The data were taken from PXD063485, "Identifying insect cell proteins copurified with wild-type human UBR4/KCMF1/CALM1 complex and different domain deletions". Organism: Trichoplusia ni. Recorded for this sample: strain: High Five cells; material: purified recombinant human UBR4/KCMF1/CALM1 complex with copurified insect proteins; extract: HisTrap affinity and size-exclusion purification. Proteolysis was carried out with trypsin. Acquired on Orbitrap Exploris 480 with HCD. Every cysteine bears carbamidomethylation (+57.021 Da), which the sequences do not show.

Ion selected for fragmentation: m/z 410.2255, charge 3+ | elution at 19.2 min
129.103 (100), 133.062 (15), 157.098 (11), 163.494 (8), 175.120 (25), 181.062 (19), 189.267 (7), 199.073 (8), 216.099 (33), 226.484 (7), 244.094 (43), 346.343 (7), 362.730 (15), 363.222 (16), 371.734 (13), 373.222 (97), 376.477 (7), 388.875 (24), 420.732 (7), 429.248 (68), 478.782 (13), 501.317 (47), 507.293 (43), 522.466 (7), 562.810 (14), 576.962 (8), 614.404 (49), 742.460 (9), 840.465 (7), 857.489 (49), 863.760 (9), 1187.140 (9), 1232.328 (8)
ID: SQGVN(deam)QLKPTR (very high)
Calculated monoisotopic mass: 1227.6571 Da
Precursor mass error: -2.0 ppm
Share of listed intensity explained: 83%
Cleavages seen: 8 of 10
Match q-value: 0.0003
Protein: Ribosomal protein L15 (LOC113505787, A0A7E5WU94)
Location: 86-96
Residues the ladder does not order: S1-Q2, P9-T10
Peaks accounted for: 129.10 -> GV-CO internal; 157.10 -> GV internal; 175.12 -> y(1); 199.07 -> b(2)-NH3; 216.10 -> b(2); 244.09 -> N(deam)Q internal; 362.73 -> y(6)-H2O^2+; 363.22 -> y(6)-NH3^2+; 371.73 -> y(6)^2+; 373.22 -> y(3); 420.73 -> y(7)-NH3^2+; 429.25 -> y(7)^2+; 478.78 -> y(8)^2+; 501.32 -> y(4); 507.29 -> y(9)^2+; 562.81 -> y(10)-NH3^2+; 614.40 -> y(5); 742.46 -> y(6); 840.47 -> y(7)-NH3; 857.49 -> y(7)